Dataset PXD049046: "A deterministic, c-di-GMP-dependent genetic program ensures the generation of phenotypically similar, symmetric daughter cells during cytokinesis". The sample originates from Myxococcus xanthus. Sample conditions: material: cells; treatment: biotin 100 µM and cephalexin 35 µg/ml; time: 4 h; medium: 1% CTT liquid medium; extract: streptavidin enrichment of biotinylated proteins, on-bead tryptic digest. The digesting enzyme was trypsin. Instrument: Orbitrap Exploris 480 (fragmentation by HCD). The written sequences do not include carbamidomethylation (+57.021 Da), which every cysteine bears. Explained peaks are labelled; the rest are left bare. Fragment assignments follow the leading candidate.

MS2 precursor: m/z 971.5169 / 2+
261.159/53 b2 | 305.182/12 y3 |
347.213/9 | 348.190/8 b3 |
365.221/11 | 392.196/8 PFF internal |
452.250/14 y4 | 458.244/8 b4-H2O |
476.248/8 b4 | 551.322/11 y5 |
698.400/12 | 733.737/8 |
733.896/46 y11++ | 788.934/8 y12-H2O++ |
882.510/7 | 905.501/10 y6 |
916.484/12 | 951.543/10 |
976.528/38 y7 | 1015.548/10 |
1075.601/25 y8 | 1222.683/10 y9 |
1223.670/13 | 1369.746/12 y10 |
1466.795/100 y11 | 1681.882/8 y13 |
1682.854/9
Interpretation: FLSQPFFVAK[Biotin]VFTGK (90%)
PTMs: biotinylation on K10
Elemental formula: C96H140N20O21S
Calculated monoisotopic mass: 1941.0223 Da
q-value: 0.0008
Source protein: ATP synthase subunit beta (atpD, Q1CX36)
Residues: 418-432
Precursor neutral mass: 1941.019 Da
Stretches of unproven order: F1-L2, T13-K15